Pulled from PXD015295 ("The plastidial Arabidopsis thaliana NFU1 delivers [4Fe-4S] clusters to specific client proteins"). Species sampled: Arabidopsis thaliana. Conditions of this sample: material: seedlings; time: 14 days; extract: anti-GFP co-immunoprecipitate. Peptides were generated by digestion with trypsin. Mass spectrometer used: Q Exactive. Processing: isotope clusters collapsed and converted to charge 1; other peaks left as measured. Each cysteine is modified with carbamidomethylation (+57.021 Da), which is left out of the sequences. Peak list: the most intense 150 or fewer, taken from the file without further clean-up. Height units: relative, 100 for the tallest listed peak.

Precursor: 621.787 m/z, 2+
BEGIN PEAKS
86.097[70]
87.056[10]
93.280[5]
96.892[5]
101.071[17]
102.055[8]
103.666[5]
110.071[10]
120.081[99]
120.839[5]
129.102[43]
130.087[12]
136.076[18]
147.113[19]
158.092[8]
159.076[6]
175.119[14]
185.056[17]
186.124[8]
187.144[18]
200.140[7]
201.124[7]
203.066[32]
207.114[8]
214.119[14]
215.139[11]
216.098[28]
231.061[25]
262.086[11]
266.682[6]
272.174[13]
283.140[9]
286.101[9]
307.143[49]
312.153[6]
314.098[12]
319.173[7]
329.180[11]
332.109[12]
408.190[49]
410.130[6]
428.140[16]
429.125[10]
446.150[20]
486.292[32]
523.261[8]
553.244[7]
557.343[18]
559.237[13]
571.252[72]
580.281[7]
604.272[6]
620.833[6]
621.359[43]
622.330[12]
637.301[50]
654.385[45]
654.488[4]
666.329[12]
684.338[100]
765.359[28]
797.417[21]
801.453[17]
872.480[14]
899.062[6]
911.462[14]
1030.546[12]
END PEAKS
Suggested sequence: DDTNILYTCK, probability 0.99
Chemical formula: C52H83N13O20S; Theoretical neutral mass: 1241.5598 Da; Matched intensity: 52%; Backbone bonds with an ion: 8 of 9; Residues whose order the peaks leave open: none
Matched peaks: Imm-L/I at 86.097, Imm-N at 87.056, y1-H2O at 129.102, y1-NH3 at 130.087, Imm-Y at 136.076, y1 at 147.113, a2 at 203.066, int(TN) at 216.098, b2 at 231.061, int(TC) at 262.086, y2 at 307.143, b3-H2O at 314.098, int(TNI) at 329.180, b3 at 332.109, y3 at 408.190, b4-H2O at 428.140, b4-NH3 at 429.125, b4 at 446.150, y4-H2O at 553.244, b5 at 559.237, y4 at 571.252, y5-H2O at 666.329, y5 at 684.338, y6 at 797.417, y7 at 911.462